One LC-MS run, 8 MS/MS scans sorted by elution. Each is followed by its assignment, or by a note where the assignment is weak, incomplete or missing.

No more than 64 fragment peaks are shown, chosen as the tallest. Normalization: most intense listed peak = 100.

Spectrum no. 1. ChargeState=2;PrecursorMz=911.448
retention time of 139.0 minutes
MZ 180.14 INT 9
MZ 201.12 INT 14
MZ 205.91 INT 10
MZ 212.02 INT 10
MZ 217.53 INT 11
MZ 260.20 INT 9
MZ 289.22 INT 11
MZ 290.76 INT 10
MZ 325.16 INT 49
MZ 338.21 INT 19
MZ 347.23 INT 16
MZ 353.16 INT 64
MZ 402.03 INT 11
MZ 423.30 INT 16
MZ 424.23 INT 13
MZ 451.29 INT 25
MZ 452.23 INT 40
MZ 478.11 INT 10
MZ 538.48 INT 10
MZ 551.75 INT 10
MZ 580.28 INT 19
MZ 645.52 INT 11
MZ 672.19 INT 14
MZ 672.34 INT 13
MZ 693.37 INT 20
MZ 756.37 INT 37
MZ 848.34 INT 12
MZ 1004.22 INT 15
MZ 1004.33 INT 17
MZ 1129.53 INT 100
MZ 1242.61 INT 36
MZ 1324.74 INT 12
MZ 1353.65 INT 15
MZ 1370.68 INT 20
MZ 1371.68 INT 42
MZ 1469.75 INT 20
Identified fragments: 756.37 y6; 1129.53 y9; 1242.61 y10; 1370.68 y11; 1469.75 y12; 353.16 b4; 452.23 b5; 580.28 b6; 693.37 b7; 1353.65 y11-NH3; 325.16 a4; 424.23 a5
Matches: {"SAGHVQLPFEPFSYSR": "90%"}
Mods: none

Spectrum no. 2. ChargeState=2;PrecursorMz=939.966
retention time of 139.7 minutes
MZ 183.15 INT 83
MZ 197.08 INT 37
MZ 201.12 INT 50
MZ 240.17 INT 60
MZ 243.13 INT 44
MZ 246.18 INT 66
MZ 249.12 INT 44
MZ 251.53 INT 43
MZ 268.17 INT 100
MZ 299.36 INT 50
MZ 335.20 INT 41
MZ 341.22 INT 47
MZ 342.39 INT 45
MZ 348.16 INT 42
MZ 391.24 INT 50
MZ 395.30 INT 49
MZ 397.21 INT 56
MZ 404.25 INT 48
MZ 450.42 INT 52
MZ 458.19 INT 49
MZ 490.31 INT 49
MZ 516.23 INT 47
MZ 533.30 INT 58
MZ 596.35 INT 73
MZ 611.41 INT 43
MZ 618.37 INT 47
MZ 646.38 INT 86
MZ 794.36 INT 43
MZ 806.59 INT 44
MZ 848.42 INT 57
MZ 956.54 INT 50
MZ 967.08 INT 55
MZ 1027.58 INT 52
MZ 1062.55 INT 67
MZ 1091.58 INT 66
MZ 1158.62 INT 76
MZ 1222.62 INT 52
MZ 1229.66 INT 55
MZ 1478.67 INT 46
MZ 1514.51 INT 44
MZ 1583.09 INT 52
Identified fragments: 391.24 y3; 490.31 y4; 618.37 y5; 848.42 y7; 1062.55 y9; 268.17 b3; 397.21 b4; 240.17 a3; 341.22 int. QVL
Matches: {"GPIEFDSATIDDQVLMK": "90%"}
Mods: none

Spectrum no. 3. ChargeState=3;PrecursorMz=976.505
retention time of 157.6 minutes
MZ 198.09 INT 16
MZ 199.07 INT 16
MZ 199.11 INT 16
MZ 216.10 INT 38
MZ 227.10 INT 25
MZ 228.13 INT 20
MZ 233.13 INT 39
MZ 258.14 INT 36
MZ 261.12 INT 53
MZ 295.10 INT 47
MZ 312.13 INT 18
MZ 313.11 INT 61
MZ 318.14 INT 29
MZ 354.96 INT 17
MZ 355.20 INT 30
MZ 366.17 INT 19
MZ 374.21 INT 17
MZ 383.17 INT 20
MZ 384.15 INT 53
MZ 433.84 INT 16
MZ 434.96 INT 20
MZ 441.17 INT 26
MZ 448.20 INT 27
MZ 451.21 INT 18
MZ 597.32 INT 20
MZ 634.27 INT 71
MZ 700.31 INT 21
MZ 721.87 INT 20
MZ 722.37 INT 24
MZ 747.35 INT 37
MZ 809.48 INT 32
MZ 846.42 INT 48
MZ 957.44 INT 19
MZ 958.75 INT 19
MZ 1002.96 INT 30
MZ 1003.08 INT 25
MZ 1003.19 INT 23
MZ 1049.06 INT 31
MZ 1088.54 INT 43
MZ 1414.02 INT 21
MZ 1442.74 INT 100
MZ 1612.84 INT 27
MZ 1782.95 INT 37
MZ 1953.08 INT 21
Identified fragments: 448.20 y4; 634.27 y6; 747.35 y7; 846.42 y8; 1088.54 y10; 1442.74 y13; 721.87 y13++; 1612.84 y15; 1782.95 y17; 1049.06 y21++; 216.10 b2; 258.14 y2-H2O; 198.09 b2-H2O; 199.07 b2-NH3; 312.13 b3-H2O; 313.11 b3-NH3; 383.17 b4-H2O; 384.15 b4-NH3; 441.17 b5-NH3; 700.31 b7-H2O; 957.44 b10-H2O; 199.11 int. PE-CO; 227.10 int. PE; 228.13 int. GAV; 233.13 int. PY-CO; 261.12 int. PY; 318.14 int. GPY; 355.20 int. PEK; 374.21 int. PYI; 597.32 int. PEKLE
Matches: {"QSNAGPYISGAVGLGLPEKLEVLGEGDEK": "90%"}
Mods: none

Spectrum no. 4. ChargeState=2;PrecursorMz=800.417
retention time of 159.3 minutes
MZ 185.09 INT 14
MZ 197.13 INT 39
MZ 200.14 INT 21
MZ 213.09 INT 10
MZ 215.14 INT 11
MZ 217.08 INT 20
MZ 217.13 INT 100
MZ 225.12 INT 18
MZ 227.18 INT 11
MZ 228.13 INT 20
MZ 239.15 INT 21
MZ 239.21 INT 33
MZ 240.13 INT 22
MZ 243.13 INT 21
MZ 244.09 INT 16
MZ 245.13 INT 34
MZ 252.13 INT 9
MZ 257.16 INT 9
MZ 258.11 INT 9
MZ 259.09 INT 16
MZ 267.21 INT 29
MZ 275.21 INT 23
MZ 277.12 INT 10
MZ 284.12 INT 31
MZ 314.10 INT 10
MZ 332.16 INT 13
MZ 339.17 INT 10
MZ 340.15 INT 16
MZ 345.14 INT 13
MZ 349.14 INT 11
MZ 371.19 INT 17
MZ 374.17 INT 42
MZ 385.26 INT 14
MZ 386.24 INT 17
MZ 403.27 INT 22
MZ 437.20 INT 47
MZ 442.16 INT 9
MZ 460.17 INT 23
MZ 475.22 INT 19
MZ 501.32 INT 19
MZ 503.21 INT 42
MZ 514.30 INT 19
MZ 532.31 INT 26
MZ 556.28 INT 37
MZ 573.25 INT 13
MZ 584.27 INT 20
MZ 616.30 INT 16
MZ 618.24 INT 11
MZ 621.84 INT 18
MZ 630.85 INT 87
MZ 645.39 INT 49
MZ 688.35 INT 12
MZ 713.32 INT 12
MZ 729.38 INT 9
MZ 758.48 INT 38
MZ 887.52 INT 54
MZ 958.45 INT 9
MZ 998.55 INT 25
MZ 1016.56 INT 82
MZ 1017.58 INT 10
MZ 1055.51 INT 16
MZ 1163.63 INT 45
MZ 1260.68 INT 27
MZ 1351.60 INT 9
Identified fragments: 275.21 y2; 403.27 y3; 532.31 y4; 645.39 y5; 758.48 y6; 887.52 y7; 1016.56 y8; 1163.63 y9; 1260.68 y10; 630.85 y10++; 688.35 y11++; 225.12 b2; 340.15 b3; 437.20 b4; 584.27 b5; 713.32 b6; 385.26 y3-H2O; 386.24 y3-NH3; 514.30 y4-H2O; 998.55 y8-H2O; 621.84 y10-H2O++; 197.13 a2; 556.28 a5; 185.09 int. DP-CO; 213.09 int. DP; 215.14 int. EI-CO; 217.13 int. PF-CO; 227.18 int. IL; 243.13 int. EI; 245.13 int. PF; 257.16 int. QK; 258.11 int. EQ; 259.09 int. EE; 277.12 int. FE; 371.19 int. LEQ; 374.17 int. PFE; 503.21 int. PFEE; 616.30 int. PFEEI
Matches: {"(pyro)-QIDPFEEILEQKK": "99%"}
Mods: cyclisation to pyroglutamate on the N-terminus

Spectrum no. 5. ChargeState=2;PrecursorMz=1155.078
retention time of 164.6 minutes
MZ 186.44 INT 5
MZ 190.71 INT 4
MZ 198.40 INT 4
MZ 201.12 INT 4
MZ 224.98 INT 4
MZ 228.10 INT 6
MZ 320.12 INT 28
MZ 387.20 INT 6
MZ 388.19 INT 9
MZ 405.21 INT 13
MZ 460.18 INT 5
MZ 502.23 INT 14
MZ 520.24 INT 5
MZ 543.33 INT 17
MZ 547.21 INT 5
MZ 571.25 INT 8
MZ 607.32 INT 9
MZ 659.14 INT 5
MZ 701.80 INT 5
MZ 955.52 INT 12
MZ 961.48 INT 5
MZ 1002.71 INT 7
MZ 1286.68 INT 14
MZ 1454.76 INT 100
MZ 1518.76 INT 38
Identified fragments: 607.32 y5; 1518.76 y14; 320.12 b3; 520.24 b5; 543.33 y5-CH4SO; 955.52 y9-CH4SO; 1286.68 y12-CH4SO; 1454.76 y14-CH4SO; 502.23 b5-H2O
Matches: {"FGDISASIPAPSFPSLDM(ox)ATIR": "60%"}

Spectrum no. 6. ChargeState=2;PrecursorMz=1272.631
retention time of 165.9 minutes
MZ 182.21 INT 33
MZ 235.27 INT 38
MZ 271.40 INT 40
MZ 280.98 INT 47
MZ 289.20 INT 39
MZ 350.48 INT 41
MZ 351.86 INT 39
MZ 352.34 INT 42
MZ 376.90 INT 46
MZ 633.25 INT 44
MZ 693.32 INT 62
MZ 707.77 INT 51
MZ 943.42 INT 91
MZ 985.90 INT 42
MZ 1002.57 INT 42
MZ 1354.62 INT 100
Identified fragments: 693.32 y7; 943.42 y9; 1354.62 y13
Matches: {"LDGYDVTLLTVPNTVSYSMGVDGK": "60%"}

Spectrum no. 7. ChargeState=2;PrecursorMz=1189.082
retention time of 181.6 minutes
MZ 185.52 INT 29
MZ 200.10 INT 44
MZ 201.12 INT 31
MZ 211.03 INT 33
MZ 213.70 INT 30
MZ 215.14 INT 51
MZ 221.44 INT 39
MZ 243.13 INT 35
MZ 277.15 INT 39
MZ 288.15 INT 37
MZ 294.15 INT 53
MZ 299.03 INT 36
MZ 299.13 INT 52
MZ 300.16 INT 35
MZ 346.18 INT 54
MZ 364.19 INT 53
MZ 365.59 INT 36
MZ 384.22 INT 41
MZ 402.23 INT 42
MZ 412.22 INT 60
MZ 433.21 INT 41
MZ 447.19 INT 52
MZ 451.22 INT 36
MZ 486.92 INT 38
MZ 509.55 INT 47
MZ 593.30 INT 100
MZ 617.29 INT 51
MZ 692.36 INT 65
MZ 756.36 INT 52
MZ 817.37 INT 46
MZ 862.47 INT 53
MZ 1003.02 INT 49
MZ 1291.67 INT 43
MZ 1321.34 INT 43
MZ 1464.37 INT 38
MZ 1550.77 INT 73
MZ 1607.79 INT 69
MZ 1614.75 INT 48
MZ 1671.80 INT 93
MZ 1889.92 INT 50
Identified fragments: 294.15 y2; 756.36 y6; 1614.75 y14; 1671.80 y15; 593.30 b6; 692.36 y6-CH4SO; 862.47 y8-CH4SO; 1550.77 y14-CH4SO; 299.13 b4-H2O; 412.22 b5-H2O; 288.15 int. SSL; 300.16 int. GEI; 346.18 int. SLY-H2O; 364.19 int. SLY; 447.19 int. PYGE; 451.22 int. SSLY
Matches: {"AASSLYIGPYGEIEAVYDALM(ox)K": "60%"}

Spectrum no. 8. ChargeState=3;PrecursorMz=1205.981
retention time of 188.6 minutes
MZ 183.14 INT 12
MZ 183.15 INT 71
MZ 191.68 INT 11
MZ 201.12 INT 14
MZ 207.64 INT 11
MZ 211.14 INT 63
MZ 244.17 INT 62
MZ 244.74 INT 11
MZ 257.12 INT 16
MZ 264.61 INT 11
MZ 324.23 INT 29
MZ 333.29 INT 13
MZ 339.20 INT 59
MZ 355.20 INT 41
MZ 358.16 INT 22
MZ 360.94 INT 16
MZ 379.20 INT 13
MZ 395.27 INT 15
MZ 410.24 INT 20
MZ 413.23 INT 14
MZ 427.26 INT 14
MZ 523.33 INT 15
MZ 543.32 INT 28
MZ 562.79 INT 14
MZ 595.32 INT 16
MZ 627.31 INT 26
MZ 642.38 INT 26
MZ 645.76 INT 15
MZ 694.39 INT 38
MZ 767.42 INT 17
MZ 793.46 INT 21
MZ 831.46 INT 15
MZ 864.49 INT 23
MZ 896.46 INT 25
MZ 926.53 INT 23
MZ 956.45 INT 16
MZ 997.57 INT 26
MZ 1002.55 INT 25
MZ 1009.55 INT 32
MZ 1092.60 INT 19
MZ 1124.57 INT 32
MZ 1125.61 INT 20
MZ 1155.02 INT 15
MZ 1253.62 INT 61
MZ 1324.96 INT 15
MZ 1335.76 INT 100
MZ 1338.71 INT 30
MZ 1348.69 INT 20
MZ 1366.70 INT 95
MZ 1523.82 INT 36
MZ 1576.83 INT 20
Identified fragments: 244.17 y2; 543.32 y5; 642.38 y6; 926.53 y9; 997.57 y10; 1125.61 y11; 1335.76 y13; 1523.82 y15; 767.42 b8; 896.46 b9; 1009.55 b10; 1124.57 b11; 562.79 b11++; 1253.62 b12; 627.31 b12++; 1366.70 b13; 1576.83 b15; 355.20 y3-H2O; 1348.69 b13-H2O; 1338.71 a13; 183.15 int. LP-CO; 211.14 int. LP; 257.12 int. AQG; 324.23 int. LPL; 339.20 int. PLQ; 358.16 int. ELD; 395.27 int. PLLA; 410.24 int. PLQA; 523.33 int. PLLAQ; 595.32 int. PLQAGQ
Matches: {"FVGHGVGLELDELPLLAQGFGMPLQAGQVVAVEPK": "90%"}
Mods: none

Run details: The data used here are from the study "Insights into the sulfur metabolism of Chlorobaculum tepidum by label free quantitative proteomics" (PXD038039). Sample organism: Chlorobaculum tepidum TLS. Conditions of this sample: material: whole cell lysate; time: 40 hours post incubation. Enzyme: trypsin. Fragmented using HCD.